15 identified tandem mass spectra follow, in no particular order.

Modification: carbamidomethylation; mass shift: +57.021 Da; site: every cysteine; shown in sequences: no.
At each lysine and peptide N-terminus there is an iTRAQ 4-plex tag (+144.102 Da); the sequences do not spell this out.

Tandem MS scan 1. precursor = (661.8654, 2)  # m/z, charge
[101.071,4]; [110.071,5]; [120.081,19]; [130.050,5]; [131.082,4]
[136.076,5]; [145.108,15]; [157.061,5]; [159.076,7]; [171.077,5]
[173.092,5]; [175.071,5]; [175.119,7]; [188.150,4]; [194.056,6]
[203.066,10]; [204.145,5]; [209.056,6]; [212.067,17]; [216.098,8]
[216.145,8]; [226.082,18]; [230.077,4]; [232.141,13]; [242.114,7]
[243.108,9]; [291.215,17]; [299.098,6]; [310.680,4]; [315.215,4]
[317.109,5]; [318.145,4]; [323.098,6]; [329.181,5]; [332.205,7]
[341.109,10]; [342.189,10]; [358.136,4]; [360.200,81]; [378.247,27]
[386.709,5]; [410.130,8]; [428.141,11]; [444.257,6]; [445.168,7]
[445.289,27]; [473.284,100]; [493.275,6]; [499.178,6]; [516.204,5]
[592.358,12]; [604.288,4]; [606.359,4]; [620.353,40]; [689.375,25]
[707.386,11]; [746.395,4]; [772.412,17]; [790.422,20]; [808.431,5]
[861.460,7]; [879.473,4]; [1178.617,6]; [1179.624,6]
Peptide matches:
  AVECLLDSK | 0.90
Bonds covered: 8 of 8
Protein match: Translocation protein SEC62 (Sec62, Q8BU14)
Residues: 52-60
Explained peaks:
145.108 intact tag
188.150 a1
216.145 b1
291.215 y1
315.215 b2
378.247 y2
444.257 b3
493.275 y3
604.288 b4
606.359 y4
861.460 y6-H2O
879.473 y6

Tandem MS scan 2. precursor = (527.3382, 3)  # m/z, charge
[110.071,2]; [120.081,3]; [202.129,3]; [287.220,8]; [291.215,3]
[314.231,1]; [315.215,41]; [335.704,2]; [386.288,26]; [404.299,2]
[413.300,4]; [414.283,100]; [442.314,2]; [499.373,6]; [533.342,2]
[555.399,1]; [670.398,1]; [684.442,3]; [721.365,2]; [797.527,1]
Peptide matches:
  ALLLEILHEIK | 0.90
Bonds covered: 8 of 10
Protein match: ERO1-like protein alpha (Ero1a, Q8R180)
Residues: 338-348
Explained peaks:
110.071 imm H
291.215 y1
335.704 y4++
386.288 y2-H2O
404.299 y2
442.314 b3
533.342 y3
555.399 b4
670.398 y4
684.442 b5
797.527 b6

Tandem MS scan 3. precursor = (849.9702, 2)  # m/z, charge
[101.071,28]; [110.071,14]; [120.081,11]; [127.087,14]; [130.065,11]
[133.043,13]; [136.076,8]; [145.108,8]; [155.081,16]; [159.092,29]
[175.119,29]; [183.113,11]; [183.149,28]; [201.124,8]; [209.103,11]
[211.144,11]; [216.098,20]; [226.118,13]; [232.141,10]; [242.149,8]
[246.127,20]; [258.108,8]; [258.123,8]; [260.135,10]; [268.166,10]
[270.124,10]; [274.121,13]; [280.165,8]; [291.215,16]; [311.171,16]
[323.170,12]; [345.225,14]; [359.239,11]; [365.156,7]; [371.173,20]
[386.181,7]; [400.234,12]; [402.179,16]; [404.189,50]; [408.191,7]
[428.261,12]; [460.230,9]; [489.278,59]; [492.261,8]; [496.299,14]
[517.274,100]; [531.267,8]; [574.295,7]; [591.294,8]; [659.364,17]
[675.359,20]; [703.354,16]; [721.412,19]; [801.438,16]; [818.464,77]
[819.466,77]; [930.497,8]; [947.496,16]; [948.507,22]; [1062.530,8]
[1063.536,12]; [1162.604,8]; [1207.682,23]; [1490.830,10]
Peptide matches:
  SLM[+15.9949]PYFLLTQAVR | 0.90
Bonds covered: 4 of 12
Protein match: 26S proteasome non-ATPase regulatory subunit 3 (Psmd3, P14685)
Residues: 352-364
Explained peaks:
101.071 imm Q
120.081 imm F
136.076 imm Y
145.108 intact tag
175.119 y1
232.141 b1
345.225 b2
428.261 b3-CH4SO
492.261 b3
1207.682 y10

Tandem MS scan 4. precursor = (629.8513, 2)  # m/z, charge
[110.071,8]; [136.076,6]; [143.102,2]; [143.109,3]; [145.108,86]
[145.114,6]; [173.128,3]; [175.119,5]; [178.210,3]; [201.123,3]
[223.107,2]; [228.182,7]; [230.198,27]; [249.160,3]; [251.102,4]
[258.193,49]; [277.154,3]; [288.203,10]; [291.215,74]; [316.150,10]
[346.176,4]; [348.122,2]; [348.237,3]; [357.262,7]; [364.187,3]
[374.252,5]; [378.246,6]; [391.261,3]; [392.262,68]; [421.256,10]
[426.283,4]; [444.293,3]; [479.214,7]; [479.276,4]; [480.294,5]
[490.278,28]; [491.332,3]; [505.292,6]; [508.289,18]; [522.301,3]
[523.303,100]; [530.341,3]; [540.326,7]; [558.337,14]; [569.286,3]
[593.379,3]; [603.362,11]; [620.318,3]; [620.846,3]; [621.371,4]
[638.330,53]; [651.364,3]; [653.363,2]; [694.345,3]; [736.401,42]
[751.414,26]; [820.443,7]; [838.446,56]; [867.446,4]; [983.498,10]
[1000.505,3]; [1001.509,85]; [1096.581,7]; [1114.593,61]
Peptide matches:
  IYSLDMTK | 0.99
Bonds covered: 7 of 7
Protein match: Beta-galactosidase-1-like protein 2 (Glb1l2, Q3UPY5)
Residues: 520-527
Explained peaks:
136.076 imm Y
145.108 intact tag
173.128 int(SL-CO)
201.123 int(SL)
223.107 int(YS-CO)
230.198 a1
251.102 int(YS)
258.193 b1
291.215 y1
316.150 int(SLD)
346.176 int(YSL-H2O)
348.122 int(DMT)
364.187 int(YSL)
374.252 y2-H2O
392.262 y2
421.256 b2
479.214 int(YSLD)
480.294 a3
490.278 b3-H2O
505.292 y3-H2O
508.289 b3
523.303 y3
593.379 a4
603.362 b4-H2O
620.318 y4-H2O
620.846 precursor-H2O++
621.371 b4
638.330 y4
736.401 b5
751.414 y5
820.443 y6-H2O
838.446 y6
867.446 b6
983.498 y7-H2O
1001.509 y7

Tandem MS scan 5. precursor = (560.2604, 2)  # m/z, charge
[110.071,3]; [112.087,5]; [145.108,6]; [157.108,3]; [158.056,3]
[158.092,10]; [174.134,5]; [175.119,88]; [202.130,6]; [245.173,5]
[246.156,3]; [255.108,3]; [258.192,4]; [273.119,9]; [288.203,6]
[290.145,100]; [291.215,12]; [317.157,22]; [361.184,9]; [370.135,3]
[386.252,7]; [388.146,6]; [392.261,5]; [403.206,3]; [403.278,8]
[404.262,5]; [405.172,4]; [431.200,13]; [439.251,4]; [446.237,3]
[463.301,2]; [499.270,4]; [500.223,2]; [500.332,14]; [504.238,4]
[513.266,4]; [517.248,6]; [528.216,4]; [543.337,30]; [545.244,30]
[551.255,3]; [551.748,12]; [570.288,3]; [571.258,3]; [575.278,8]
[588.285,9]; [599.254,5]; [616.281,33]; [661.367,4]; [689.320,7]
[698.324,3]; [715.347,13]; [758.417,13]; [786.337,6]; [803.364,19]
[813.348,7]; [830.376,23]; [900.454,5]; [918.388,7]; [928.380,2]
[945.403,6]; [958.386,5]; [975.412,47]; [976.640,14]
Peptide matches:
  GDNNAVDDR | 0.99
Bonds covered: 8 of 8
Protein match: Signal peptidase complex catalytic subunit SEC11A (Sec11a, Q9R0P6)
Residues: 115-123
Explained peaks:
112.087 imm R-NH3
145.108 intact tag
157.108 y1-H2O
158.092 y1-NH3
174.134 a1
175.119 y1
202.130 b1
273.119 y2-NH3
290.145 y2
317.157 b2
388.146 y3-NH3
403.206 a3
405.172 y3
431.200 b3
504.238 y4
517.248 a4
528.216 b4-NH3
545.244 b4
551.255 precursor-H2O++
551.748 precursor-NH3++
575.278 y5
588.285 a5
599.254 b5-NH3
616.281 b5
689.320 y6
698.324 b6-NH3
715.347 b6
786.337 y7-NH3
803.364 y7
813.348 b7-NH3
830.376 b7
918.388 y8
928.380 b8-NH3
945.403 b8

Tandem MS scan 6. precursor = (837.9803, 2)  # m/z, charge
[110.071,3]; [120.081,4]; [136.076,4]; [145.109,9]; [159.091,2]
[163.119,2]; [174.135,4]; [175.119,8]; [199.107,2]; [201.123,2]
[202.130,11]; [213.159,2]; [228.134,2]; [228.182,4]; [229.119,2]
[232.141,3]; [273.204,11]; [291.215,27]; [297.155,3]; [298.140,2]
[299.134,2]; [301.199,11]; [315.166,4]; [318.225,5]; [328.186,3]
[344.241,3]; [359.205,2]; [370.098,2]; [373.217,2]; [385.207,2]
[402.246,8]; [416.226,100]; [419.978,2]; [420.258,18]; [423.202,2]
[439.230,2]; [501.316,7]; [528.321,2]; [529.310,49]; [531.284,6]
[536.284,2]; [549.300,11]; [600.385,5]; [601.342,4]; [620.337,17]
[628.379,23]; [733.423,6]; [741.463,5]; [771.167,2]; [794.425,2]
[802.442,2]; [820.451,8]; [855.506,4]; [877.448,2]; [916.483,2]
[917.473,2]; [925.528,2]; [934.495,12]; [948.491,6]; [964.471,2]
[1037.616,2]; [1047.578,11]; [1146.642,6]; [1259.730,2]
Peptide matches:
  GVDLVLNSLAEEK | 0.99
Bonds covered: 12 of 12
Protein match: Fatty acid synthase (Fasn, P19096)
Residues: 1733-1745
Explained peaks:
145.109 intact tag
174.135 a1
201.123 int(SL)
202.130 b1
213.159 int(LV)
228.134 int(LN)
229.119 int(DL)
273.204 a2
291.215 y1
297.155 int(LNS-H2O)
301.199 b2
315.166 int(LNS)
328.186 int(VDL)
402.246 y2-H2O
416.226 b3
420.258 y2
501.316 a4
529.310 b4
531.284 y3-H2O
549.300 y3
600.385 a5
620.337 y4
628.379 b5
733.423 y5
741.463 b6
802.442 y6-H2O
820.451 y6
855.506 b7
916.483 y7-H2O
917.473 y7-NH3
934.495 y7
1037.616 b9-H2O
1047.578 y8
1146.642 y9
1259.730 y10

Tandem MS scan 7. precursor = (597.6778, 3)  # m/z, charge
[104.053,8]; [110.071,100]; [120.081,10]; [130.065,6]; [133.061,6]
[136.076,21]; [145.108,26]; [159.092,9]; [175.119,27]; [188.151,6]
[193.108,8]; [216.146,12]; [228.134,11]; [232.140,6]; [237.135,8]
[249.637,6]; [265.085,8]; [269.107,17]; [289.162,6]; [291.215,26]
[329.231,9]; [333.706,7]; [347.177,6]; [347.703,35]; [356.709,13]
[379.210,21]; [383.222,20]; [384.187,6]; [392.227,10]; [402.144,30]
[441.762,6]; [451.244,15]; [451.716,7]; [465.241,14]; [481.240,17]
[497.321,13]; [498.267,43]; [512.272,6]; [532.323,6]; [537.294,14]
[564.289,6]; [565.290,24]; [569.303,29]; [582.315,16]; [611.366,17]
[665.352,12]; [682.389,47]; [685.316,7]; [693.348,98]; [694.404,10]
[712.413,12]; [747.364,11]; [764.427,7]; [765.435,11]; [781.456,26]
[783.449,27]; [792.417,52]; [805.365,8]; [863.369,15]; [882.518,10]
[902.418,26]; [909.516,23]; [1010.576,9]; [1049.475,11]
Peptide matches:
  LAPANTAVQVIAPPER | 0.99
Bonds covered: 11 of 15
Protein match: Actin-related protein T3 (Actrt3, Q8BXF8)
Residues: 314-329
Explained peaks:
145.108 intact tag
175.119 y1
249.637 y4++
329.231 b2
384.187 y3-NH3
481.240 y4-NH3
497.321 b4
498.267 y4
569.303 y5
611.366 b5
682.389 y6
694.404 b6-H2O
712.413 b6
764.427 y7-NH3
765.435 b7-H2O
781.456 y7
783.449 b7
882.518 b8
909.516 y8
1010.576 b9

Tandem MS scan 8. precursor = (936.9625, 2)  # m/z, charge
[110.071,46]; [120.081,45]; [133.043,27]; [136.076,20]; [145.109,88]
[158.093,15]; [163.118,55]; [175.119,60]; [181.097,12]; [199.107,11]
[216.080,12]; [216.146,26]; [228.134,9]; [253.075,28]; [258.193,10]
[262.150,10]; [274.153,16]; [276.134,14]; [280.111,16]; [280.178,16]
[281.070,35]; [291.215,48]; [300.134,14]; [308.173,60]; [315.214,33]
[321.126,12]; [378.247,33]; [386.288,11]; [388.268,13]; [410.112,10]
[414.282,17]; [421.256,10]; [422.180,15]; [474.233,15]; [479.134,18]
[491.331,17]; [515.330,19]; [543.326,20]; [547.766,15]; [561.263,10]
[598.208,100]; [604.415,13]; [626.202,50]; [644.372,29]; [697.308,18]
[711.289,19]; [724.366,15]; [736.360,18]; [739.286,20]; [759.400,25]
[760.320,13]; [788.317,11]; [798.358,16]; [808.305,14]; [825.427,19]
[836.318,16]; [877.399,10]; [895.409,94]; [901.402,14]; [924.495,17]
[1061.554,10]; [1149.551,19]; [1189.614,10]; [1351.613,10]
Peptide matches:
  YITSDFQDDELNIR | 0.99
Bonds covered: 8 of 13
Protein match: Chloride channel accessory 3A2 (Clca3a2, Q9EQR4)
Residues: 540-553
Explained peaks:
120.081 imm F
136.076 imm Y
145.109 intact tag
158.093 y1-NH3
175.119 y1
280.178 a1
308.173 b1
421.256 b2
515.330 y4
644.372 y5
724.366 b5
759.400 y6
1149.551 y9
1351.613 y11

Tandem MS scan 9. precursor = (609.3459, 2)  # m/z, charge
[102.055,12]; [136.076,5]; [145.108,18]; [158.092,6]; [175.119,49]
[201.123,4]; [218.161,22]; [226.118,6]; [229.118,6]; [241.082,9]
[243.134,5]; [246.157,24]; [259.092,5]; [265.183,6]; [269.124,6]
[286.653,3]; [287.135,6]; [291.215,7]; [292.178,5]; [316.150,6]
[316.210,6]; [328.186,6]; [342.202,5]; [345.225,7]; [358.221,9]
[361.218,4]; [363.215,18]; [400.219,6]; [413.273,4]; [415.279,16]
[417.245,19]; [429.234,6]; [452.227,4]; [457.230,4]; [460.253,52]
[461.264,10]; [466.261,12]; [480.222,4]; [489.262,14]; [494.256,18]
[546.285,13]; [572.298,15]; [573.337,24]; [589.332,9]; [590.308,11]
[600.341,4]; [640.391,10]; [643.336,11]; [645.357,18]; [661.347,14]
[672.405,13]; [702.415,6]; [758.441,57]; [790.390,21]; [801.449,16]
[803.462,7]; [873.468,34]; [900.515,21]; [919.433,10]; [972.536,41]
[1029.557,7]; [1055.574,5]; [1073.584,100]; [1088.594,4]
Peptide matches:
  TVDLVELER | 0.99
Bonds covered: 7 of 8
Protein match: Mitochondrial-processing peptidase subunit alpha (Pmpca, Q9DC61)
Residues: 417-425
Explained peaks:
102.055 imm E
145.108 intact tag
158.092 y1-NH3
175.119 y1
201.123 int(DL-CO)
218.161 a1
229.118 int(DL)
243.134 int(EL)
246.157 b1
287.135 y2-NH3
328.186 int(VDL)
342.202 int(LVE)
345.225 b2
400.219 y3-NH3
417.245 y3
457.230 int(DLVE)
460.253 b3
546.285 y4
573.337 b4
600.341 precursor-H2O++
645.357 y5
672.405 b5
758.441 y6
801.449 b6
873.468 y7
972.536 y8

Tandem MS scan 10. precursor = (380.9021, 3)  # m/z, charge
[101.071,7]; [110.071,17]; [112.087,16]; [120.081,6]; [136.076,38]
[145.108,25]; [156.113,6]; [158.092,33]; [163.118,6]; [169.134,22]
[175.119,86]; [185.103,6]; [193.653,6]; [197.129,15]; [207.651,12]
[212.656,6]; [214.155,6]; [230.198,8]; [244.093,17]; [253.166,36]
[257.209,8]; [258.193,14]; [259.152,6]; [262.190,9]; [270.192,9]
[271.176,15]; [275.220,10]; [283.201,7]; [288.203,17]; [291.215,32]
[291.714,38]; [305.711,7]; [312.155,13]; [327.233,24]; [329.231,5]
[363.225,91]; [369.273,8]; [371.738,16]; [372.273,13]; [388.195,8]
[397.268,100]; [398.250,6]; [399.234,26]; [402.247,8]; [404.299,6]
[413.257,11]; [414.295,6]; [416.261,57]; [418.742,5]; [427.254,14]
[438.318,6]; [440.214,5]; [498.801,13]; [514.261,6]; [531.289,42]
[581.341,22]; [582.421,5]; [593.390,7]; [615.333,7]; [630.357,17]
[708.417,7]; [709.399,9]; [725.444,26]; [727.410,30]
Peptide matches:
  LRPVDQLR | 0.99
Bonds covered: 7 of 7
Protein match: Nuclear pore complex protein Nup155 (Nup155, Q99P88)
Residues: 514-521
Explained peaks:
101.071 imm Q
112.087 imm R-NH3
145.108 intact tag
158.092 y1-NH3
169.134 int(PV-CO)
175.119 y1
197.129 int(PV)
207.651 b2++
230.198 a1
244.093 int(DQ)
258.193 b1
270.192 y2-H2O
271.176 y2-NH3
288.203 y2
305.711 b4++
312.155 int(PVD)
363.225 b5++
397.268 b2-NH3
398.250 y3-H2O
399.234 y3-NH3
414.295 b2
416.261 y3
418.742 b6-NH3++
427.254 b6++
440.214 int(PVDQ)
514.261 y4-NH3
531.289 y4
593.390 b4-NH3
630.357 y5
708.417 b5-NH3
709.399 y6-H2O
725.444 b5
727.410 y6

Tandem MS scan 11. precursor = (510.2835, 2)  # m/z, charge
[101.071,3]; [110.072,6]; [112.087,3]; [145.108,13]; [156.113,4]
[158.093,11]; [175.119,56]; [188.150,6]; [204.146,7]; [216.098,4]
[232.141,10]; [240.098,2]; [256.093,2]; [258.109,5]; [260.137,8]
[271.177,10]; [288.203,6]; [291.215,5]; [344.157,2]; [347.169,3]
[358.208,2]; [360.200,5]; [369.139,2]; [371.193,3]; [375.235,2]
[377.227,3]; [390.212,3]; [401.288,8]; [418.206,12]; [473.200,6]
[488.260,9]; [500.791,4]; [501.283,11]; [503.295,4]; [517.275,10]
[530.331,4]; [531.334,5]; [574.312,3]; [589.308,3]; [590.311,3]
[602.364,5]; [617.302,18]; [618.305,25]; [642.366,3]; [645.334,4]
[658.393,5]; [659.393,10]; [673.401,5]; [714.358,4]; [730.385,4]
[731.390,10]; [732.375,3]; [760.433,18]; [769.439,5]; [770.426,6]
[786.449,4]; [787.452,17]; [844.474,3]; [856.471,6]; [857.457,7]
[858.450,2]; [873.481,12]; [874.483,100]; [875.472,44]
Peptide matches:
  DSAVQSLR | 0.99
Bonds covered: 7 of 7
Protein match: GPI inositol-deacylase (Pgap1, Q3UUQ7)
Residues: 796-803
Explained peaks:
101.071 imm Q
112.087 imm R-NH3
145.108 intact tag
158.093 y1-NH3
175.119 y1
232.141 a1
260.137 b1
271.177 y2-NH3
288.203 y2
347.169 b2
358.208 y3-NH3
375.235 y3
390.212 a3
418.206 b3
501.283 precursor-H2O++
503.295 y4
517.275 b4
602.364 y5
645.334 b5
673.401 y6
714.358 b6-H2O
760.433 y7

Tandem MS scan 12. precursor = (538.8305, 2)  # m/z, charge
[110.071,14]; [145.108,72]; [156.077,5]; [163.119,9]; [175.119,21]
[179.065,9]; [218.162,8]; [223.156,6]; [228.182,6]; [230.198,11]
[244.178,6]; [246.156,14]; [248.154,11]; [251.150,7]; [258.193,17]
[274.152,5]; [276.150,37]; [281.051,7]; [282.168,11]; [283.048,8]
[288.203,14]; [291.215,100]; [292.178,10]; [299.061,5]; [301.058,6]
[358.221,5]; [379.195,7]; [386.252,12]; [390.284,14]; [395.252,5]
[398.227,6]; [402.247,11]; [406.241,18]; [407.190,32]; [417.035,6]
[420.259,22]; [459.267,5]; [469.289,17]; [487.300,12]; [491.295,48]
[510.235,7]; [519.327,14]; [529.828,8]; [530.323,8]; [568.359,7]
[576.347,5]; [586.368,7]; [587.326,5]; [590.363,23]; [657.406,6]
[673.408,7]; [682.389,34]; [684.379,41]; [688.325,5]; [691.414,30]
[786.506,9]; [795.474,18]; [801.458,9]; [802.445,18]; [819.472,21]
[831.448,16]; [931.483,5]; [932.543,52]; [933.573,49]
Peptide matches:
  LQTVAEK | 0.99
Bonds covered: 6 of 6
Protein match: DNA damage-binding protein 1 (Ddb1, Q3U1J4)
Residues: 858-864
Explained peaks:
145.108 intact tag
230.198 a1
258.193 b1
291.215 y1
386.252 b2
402.247 y2-H2O
420.259 y2
469.289 b3-H2O
487.300 b3
491.295 y3
529.828 precursor-H2O++
530.323 precursor-NH3++
568.359 b4-H2O
586.368 b4
590.363 y4
657.406 b5
691.414 y5
801.458 y6-H2O
802.445 y6-NH3
819.472 y6

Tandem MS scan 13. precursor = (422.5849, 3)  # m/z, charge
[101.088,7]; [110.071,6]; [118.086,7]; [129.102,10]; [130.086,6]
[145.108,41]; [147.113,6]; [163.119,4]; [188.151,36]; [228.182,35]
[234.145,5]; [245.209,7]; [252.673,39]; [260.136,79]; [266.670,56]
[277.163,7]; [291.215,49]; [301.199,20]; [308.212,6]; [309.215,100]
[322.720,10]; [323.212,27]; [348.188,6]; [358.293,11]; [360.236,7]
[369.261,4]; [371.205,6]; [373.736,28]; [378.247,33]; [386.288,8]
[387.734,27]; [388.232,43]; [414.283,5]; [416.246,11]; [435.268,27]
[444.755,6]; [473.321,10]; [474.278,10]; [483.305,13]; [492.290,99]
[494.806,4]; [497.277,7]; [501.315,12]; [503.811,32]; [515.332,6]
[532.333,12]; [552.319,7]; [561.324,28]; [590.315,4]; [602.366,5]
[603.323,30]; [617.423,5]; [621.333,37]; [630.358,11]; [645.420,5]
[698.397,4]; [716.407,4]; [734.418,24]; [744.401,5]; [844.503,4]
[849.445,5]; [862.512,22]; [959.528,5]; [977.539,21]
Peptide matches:
  DKLEGGSK | 0.99
Bonds covered: 7 of 7
Protein match: A-kinase anchor protein 4 (Akap4, Q60662)
Residues: 238-245
Explained peaks:
145.108 intact tag
260.136 b1
266.670 b2++
291.215 y1
323.212 b3++
358.293 int(KL-CO)
360.236 y2-H2O
378.247 y2
386.288 int(KL)
387.734 b4++
416.246 b5++
435.268 y3
444.755 b6++
474.278 y4-H2O
492.290 y4
494.806 y7-H2O++
503.811 y7++
515.332 int(KLE)
532.333 b2
603.323 y5-H2O
617.423 a3
621.333 y5
645.420 b3
716.407 y6-H2O
734.418 y6

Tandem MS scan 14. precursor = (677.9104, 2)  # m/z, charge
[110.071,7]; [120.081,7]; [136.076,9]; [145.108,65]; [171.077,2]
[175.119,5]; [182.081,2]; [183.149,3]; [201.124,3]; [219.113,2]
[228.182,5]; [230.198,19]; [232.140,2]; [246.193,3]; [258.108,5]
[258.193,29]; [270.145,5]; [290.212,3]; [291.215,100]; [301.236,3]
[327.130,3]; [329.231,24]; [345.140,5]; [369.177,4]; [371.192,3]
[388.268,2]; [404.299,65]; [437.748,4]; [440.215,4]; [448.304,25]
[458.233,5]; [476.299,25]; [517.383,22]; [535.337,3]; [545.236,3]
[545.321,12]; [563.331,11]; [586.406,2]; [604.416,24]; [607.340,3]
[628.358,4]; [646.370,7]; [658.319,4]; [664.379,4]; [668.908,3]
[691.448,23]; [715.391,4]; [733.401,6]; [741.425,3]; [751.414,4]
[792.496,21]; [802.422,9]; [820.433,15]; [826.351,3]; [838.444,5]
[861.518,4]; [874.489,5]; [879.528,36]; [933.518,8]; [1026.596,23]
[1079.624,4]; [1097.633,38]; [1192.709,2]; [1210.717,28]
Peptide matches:
  IAFSTSSLLK | 0.99
Bonds covered: 9 of 9
Explained peaks:
120.081 imm F
145.108 intact tag
201.124 int(SL)
219.113 int(AF)
230.198 a1
258.193 b1
291.215 y1
301.236 a2
329.231 b2
404.299 y2
448.304 a3
476.299 b3
517.383 y3
535.337 a4
545.321 b4-H2O
563.331 b4
586.406 y4-H2O
604.416 y4
646.370 b5-H2O
664.379 b5
668.908 precursor-H2O++
691.448 y5
733.401 b6-H2O
751.414 b6
792.496 y6
820.433 b7-H2O
838.444 b7
861.518 y7-H2O
879.528 y7
933.518 b8-H2O
1026.596 y8
1079.624 y9-H2O
1097.633 y9

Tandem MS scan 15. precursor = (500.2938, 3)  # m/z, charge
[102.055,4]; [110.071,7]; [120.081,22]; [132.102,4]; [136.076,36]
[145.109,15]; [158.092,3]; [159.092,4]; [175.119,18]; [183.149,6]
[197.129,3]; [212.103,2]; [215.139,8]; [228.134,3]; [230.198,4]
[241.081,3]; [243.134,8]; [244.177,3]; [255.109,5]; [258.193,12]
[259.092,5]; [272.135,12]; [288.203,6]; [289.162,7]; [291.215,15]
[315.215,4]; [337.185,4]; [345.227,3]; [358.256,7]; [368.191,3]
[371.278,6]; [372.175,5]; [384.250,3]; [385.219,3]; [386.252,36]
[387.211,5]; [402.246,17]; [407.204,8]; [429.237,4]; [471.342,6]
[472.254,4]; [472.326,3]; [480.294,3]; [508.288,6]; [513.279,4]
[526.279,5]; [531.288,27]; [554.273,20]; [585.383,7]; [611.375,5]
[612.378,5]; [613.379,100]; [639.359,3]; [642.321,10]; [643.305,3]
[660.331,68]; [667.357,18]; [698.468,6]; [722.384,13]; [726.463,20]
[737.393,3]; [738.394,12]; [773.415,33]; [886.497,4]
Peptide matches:
  LGALNILEEINR | 0.99
Bonds covered: 10 of 11
Protein match: Armadillo repeat-containing protein 3 (Armc3, A2AU72)
Residues: 520-531
Explained peaks:
102.055 imm E
145.109 intact tag
158.092 y1-NH3
175.119 y1
215.139 int(LE-CO)
228.134 int(LN)
230.198 a1
241.081 int(EE-H2O)
243.134 int(LE)
258.193 b1
259.092 int(EE)
272.135 y2-NH3
289.162 y2
315.215 b2
358.256 a3
372.175 int(LEE)
385.219 y3-NH3
386.252 b3
387.211 y6++
402.246 y3
513.279 y4-H2O
531.288 y4
585.383 a5
613.379 b5
642.321 y5-H2O
643.305 y5-NH3
660.331 y5
698.468 a6
726.463 b6
773.415 y6
886.497 y7

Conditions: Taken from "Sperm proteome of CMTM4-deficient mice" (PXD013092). The origin of the sample is Mus musculus. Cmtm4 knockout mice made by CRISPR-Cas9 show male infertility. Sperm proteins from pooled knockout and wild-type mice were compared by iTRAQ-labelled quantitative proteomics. The sample: material: sperm; itraq mix: Cmtm4 knockout and wild type. Proteins were proteolysed with trypsin. The instrument in this experiment was Q Exactive.